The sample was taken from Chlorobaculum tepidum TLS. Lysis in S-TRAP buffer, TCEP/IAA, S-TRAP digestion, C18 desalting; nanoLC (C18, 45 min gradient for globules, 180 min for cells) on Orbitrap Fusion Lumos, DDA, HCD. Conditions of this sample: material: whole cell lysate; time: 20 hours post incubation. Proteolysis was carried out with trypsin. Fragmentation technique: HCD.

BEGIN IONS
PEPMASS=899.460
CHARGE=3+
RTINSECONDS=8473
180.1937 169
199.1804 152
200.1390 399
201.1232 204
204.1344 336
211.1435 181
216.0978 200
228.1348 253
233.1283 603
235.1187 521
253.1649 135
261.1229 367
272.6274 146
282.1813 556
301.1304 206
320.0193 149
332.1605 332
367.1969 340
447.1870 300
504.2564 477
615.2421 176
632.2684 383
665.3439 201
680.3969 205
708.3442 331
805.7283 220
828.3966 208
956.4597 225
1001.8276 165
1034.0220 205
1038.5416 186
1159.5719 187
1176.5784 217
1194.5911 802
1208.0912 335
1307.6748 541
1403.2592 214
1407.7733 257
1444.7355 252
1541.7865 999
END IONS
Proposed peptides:
1. PALPYADNALEPHISANTIGFHYGK 0.90
PTMs: none | Formula: C124H182N32O36 | Calculated mass: 2695.3395 Da | Explained intensity: 72% | Cleavages seen: 10 of 24 | Organism: Chlorobaculum tepidum | Termini: one end was not made by the enzyme
Ion assignments: 1541.7865: y14, 1194.5911: y11, 233.1283: PY-CO internal, 282.1813: b3, 1307.6748: y12, 235.1187: PH internal, 504.2564: y4, 632.2684: PYADNA internal, 261.1229: PY internal, 367.1969: y3, 204.1344: y2, 1208.0912: y22²⁺, 332.1605: PYA internal, 708.3442: y6, 447.1870: PYAD internal, 1444.7355: y13, 805.7283: y22³⁺, 1176.5784: y11-H2O, 301.1304: HY internal, 201.1232: IS internal, 216.0978: NT internal, 1159.5719: y21²⁺, 211.1435: LP internal